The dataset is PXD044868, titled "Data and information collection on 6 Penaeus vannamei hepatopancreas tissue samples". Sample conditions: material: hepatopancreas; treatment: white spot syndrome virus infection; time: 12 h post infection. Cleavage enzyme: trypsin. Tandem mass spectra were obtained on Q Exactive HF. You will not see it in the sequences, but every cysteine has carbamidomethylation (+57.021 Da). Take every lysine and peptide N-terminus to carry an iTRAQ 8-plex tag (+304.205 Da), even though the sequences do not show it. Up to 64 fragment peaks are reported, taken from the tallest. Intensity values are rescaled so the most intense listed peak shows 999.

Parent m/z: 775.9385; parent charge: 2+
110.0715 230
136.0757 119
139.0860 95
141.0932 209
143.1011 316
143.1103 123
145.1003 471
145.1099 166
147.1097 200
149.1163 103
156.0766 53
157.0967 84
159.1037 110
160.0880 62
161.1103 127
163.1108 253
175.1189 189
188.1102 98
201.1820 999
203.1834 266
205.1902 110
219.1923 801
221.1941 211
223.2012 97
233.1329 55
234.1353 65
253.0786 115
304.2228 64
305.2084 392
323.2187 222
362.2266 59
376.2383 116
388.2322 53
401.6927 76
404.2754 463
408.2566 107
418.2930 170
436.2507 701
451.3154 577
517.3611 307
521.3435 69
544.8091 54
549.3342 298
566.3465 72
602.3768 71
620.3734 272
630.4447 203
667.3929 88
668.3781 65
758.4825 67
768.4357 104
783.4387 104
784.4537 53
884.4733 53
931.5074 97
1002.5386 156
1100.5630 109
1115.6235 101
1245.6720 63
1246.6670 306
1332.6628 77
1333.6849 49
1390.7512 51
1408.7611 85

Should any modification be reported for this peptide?
Modifications to report: none.

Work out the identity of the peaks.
{"451.3154": "y1", "566.3465": "y2", "667.3929": "y3", "768.4357": "y4", "931.5074": "y5", "1002.5386": "y6", "1115.6235": "y7", "436.2507": "b1", "549.3342": "b2", "620.3734": "b3", "783.4387": "b4", "884.4733": "b5", "1100.5630": "b7", "408.2566": "a1", "521.3435": "a2", "136.0757": "Imm-Y"}

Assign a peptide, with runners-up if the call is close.
MIAYTTDK
How sure: very strong
Could also be: none found

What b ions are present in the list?
b1, b2, b3, b4, b5 and b7.